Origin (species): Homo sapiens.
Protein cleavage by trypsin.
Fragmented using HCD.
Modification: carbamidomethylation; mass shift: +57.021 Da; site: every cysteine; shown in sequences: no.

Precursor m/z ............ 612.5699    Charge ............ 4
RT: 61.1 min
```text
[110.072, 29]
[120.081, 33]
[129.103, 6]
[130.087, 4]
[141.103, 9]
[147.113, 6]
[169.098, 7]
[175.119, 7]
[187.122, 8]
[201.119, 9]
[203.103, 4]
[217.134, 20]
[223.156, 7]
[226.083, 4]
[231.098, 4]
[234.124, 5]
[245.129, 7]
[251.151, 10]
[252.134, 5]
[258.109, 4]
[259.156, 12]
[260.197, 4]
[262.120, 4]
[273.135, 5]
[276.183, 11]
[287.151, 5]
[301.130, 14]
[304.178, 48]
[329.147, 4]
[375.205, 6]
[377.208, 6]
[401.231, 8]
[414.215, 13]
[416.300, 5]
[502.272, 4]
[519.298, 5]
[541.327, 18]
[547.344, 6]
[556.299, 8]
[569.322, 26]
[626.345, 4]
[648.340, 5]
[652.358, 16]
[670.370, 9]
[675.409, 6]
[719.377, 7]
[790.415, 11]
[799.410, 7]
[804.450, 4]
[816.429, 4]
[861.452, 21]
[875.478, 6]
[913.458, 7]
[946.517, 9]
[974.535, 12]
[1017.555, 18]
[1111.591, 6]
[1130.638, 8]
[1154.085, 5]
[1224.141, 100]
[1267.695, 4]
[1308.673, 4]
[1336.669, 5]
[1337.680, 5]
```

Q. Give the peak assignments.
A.
m/z 147.113: y1+ +K
m/z 260.197: y2+ +L
m/z 519.298: y4+ +QM
m/z 648.340: y5+ +E
m/z 719.377: y6+ +A
m/z 790.415: y7+ +A
m/z 861.452: y8+ +A
m/z 974.535: y9+ +L
m/z 1111.591: y10+ +H
m/z 556.299: y10++
m/z 304.178: b2+ +RF
m/z 401.231: b3+ +P
m/z 201.119: b3++
m/z 569.322: b5+ +PA
m/z 670.370: b6+ +T
m/z 799.410: b7+ +E
m/z 913.458: b8+ +N
m/z 1336.669: b11+ +FLY
m/z 129.103: y1-H2O+
m/z 130.087: y1-NH3+
m/z 502.272: y4-NH3+
m/z 287.151: b2-NH3+
m/z 652.358: b6-H2O+
m/z 276.183: a2+
m/z 541.327: a5+
m/z 1308.673: a11+
m/z 816.429: parent+++
m/z 1224.141: parent++
m/z 141.103: int PA-CO
m/z 169.098: int PA
m/z 203.103: int TE-CO
m/z 217.134: int FP-CO
m/z 223.156: int HL-CO
m/z 231.098: int TE
m/z 234.124: int NF-CO
m/z 245.129: int FP
m/z 251.151: int HL
m/z 258.109: int EQ
m/z 262.120: int NF
m/z 273.135: int YH-CO
m/z 301.130: int YH
m/z 329.147: int AEQ
m/z 375.205: int NFL
m/z 414.215: int LYH
m/z 110.072: H immonium
m/z 120.081: F immonium
m/z 1337.680: b11+ isotope

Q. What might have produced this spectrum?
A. RFPPATENFLYHLAAAEQMLK (prob. 0.99)

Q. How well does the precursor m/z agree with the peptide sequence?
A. Taking 612.5690 as the calculated m/z, the error equals +1.5 ppm.

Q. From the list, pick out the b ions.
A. b2, b3, b5, b6, b7, b8 and b11.